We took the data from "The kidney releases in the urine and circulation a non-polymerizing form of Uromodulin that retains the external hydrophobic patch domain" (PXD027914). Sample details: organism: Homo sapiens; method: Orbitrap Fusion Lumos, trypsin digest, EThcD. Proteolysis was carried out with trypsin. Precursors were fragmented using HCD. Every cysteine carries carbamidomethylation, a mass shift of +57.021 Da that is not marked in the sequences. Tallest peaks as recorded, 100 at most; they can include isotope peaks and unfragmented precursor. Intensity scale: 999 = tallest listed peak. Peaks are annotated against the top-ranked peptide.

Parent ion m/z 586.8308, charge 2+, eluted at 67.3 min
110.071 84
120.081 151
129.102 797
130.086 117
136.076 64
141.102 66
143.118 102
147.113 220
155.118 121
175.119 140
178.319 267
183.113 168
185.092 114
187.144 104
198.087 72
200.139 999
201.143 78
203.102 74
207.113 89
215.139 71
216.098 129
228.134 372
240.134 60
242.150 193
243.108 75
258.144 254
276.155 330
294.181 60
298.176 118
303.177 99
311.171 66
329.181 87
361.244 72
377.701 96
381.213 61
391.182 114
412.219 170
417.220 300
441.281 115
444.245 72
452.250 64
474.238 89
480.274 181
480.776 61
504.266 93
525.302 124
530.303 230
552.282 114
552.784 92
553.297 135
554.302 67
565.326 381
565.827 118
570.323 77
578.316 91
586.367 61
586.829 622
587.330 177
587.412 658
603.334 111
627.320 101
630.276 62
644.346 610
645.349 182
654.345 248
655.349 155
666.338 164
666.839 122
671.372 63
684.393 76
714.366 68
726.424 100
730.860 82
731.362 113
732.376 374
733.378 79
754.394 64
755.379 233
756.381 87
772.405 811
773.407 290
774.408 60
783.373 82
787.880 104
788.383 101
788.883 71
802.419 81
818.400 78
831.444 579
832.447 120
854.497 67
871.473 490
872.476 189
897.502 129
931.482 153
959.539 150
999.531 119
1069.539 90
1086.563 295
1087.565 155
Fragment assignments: 147.113 = y1 +K | 276.155 = y2 +E | 391.182 = y3 +D | 504.266 = y4 +L | 603.334 = y5 +V | 732.376 = y6 +E | 831.444 = y7 +V | 959.539 = y8 +K | 480.274 = y8++ | 441.281 = b4 | 570.323 = b5 +E | 897.502 = b8 +VLD | 129.102 = y1-H2O | 130.086 = y1-NH3 | 258.144 = y2-H2O | 714.366 = y6-H2O | 553.297 = b5-NH3 | 578.316 = precursor-NH3++ | 586.829 = precursor++ | 480.776 = y8++ isotope | 554.302 = b5-NH3 isotope | 587.330 = precursor++ isotope | 733.378 = y6 isotope | 832.447 = y7 isotope
Putative peptide: [+43.0058]-GLKVEVLDEK [90%]
Calculated monoisotopic mass: 1171.6449 Da
Mass error: +1.9 ppm
Share of listed intensity explained: 29%
Observed mass: 1171.647 Da